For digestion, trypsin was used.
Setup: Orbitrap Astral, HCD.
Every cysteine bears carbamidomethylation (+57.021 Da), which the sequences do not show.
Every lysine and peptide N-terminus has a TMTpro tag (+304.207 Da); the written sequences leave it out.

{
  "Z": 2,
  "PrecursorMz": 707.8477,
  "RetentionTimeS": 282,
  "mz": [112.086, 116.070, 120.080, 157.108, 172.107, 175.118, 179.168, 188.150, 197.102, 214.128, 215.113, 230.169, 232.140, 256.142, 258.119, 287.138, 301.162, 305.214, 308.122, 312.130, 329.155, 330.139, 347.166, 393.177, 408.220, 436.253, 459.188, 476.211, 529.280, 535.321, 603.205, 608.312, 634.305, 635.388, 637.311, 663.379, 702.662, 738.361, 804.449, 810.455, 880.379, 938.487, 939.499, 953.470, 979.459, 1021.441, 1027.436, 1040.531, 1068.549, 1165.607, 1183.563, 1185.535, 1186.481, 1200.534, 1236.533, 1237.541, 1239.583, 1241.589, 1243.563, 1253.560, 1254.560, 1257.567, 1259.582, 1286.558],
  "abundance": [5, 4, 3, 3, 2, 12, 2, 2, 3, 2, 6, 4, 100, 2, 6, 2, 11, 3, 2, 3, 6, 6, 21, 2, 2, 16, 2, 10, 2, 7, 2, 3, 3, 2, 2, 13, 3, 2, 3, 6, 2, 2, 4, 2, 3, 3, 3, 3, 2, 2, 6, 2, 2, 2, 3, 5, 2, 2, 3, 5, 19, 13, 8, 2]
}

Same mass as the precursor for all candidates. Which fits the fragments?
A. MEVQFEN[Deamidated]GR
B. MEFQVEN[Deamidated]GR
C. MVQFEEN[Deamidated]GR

C, peptide MVQFEEN[Deamidated]GR.

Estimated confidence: 99%
Peak identities:
112.086: immonium R-NH3
120.080: immonium F
157.108: y1-H2O
175.118: y1
214.128: y2-H2O
215.113: y2-NH3
232.140: y2
305.214: tag ion
329.155: y3-H2O
330.139: y3-NH3
347.166: y3
436.253: b1
459.188: y4-NH3
476.211: y4
535.321: b2
635.388: a3
663.379: b3
810.455: b4
880.379: y7
939.499: b5
979.459: y8
1068.549: b6
1183.563: b7